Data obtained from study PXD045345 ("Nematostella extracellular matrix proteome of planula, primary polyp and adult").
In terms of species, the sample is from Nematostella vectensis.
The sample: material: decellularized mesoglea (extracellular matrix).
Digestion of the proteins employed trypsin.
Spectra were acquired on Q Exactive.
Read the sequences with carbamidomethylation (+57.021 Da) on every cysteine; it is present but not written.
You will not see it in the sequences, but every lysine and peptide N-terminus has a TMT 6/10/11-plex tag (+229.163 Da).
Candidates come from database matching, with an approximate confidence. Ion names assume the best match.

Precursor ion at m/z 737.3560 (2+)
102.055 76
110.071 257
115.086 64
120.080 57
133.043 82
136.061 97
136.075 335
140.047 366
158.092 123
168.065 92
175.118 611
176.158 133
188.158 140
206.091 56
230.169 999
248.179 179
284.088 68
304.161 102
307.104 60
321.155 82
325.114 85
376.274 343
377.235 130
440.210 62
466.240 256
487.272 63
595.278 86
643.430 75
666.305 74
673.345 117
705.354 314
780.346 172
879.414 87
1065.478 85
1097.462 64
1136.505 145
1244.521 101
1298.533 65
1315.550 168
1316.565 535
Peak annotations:
m/z 175.118: y1
m/z 466.240: y4
m/z 595.278: y5
m/z 1097.462: y9
m/z 377.235: b1
m/z 666.305: b3
m/z 780.346: b4
m/z 879.414: b5
m/z 1065.478: b7
m/z 1136.505: b8
m/z 158.092: y1-NH3
m/z 321.155: y2-NH3
m/z 102.055: imm. E
m/z 120.080: imm. F
m/z 133.043: imm. C(cam)
m/z 136.075: imm. Y
m/z 230.169: whole tag
Sequence: FCENVEGAYR
Match probability: 0.99
Molecular formula: C61[13C]4H97N16[15N]O20S; Calculated mass: 1472.6921 Da; Precursor error: +3.6 ppm; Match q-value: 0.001; Termini: one end was not made by the enzyme